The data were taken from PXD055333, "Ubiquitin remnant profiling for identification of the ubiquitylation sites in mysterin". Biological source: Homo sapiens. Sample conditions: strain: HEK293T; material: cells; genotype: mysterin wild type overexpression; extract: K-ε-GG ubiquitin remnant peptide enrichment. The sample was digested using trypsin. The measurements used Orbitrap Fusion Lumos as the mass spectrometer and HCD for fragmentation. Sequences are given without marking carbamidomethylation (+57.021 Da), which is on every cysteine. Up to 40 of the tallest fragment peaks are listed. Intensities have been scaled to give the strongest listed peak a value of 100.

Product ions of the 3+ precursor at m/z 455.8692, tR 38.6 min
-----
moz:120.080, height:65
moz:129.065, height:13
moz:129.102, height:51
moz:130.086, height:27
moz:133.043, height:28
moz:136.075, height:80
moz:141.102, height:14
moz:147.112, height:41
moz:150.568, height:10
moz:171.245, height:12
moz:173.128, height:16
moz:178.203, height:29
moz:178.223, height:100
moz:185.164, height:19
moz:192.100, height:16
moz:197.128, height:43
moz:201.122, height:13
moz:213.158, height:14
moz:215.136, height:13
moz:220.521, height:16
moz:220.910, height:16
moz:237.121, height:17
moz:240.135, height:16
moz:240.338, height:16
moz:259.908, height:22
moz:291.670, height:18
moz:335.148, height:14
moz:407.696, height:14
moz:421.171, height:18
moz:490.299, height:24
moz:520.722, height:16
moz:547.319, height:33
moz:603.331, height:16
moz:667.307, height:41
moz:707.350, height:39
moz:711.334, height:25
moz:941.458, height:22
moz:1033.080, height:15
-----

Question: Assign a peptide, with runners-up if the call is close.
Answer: YTCSFCGK[GG]TK
Probability: 99%
Other candidates: none

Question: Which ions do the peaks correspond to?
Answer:
mz,ion
136.075,imm(Y)
120.080,imm(F)
129.102,y1-H2O
147.112,y1
707.350,y5
547.319,y4
133.043,imm(C(cam))
130.086,y1-NH3
490.299,y3
941.458,y7
237.121,a2

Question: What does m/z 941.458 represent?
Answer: The signal at m/z 941.458 is annotated y7: the last 7 residues (SFCGKTK), charge 1+.

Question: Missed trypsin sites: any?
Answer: No missed cleavages.